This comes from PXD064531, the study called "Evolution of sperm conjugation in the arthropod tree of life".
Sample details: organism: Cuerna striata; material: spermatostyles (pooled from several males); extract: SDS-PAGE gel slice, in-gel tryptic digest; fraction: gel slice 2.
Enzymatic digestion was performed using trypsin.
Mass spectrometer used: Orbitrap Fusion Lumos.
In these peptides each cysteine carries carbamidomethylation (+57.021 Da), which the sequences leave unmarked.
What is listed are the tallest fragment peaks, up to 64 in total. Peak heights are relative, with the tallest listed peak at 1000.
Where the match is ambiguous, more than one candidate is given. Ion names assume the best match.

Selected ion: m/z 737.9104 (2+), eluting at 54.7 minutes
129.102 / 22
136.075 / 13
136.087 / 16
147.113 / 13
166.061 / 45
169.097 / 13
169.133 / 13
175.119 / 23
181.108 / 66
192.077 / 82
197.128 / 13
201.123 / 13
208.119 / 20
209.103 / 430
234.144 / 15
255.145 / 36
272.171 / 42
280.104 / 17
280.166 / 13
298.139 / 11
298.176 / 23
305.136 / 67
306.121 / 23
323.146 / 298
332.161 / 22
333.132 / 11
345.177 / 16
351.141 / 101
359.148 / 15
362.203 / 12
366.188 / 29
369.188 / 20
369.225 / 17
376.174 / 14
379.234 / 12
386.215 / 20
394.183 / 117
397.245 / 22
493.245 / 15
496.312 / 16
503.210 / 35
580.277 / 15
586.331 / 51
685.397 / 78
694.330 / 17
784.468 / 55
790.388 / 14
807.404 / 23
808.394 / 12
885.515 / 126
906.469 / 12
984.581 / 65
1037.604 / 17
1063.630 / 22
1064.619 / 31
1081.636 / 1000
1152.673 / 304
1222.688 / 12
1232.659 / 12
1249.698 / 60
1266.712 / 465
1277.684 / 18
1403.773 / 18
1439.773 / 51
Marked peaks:
* 169.097 = internal AP
* 169.133 = internal PV-CO
* 175.119 = y_1
* 181.108 = a_2
* 197.128 = internal PV
* 201.123 = internal VT
* 209.103 = b_2
* 255.145 = y_2-NH3
* 272.171 = y_2
* 280.166 = internal PVT-H2O
* 298.176 = internal PVT
* 305.136 = b_3-H2O
* 306.121 = b_3-NH3
* 323.146 = b_3
* 366.188 = a_4
* 369.188 = y_3-NH3
* 376.174 = b_4-H2O
* 386.215 = y_3
* 394.183 = b_4
* 397.245 = internal PVTV
* 496.312 = internal PVTVV
* 586.331 = y_5
* 685.397 = y_6
* 784.468 = y_7
* 885.515 = y_8
* 984.581 = y_9
* 1063.630 = y_10-H2O
* 1064.619 = y_10-NH3
* 1081.636 = y_10
* 1152.673 = y_11
* 1249.698 = y_12-NH3
* 1266.712 = y_12
* 1403.773 = y_13
Assignment: AHNAPVTVVSLNPR 99%
Intensity explained: 83% | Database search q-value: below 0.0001 | From protein: Cilia- and flagella-associated protein 44 (g.23961, A0A1B6FQT9) | Residues the ladder does not order: S10-L11